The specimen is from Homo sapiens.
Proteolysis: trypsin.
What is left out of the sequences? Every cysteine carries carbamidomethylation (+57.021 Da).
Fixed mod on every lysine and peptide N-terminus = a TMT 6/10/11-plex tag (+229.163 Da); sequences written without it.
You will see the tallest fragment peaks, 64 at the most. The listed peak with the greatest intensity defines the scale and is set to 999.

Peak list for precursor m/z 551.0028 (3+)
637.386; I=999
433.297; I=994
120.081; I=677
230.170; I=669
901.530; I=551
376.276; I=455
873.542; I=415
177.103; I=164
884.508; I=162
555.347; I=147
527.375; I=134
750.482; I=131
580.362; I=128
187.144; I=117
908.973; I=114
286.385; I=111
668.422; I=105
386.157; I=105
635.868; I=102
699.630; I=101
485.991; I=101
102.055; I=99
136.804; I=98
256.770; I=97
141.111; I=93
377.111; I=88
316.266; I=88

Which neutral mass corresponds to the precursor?
The calculation (m/z − 1.00728) × 3 returns 1649.987 Da.

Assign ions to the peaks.
376.276: y1
433.297: y2
580.362: y3
637.386: y4
901.530: b6
555.347: b3-17
668.422: b4-17
884.508: b6-17
102.055: immonium E
120.081: immonium F
230.170: intact tag

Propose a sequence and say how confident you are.
RVSLSEIGFGK
How sure: 0.99

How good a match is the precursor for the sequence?
With a calculated m/z of 551.0030, the error comes to -0.3 ppm.

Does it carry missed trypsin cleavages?
Yes; the enzyme missed 1, after R1.

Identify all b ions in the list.
b6.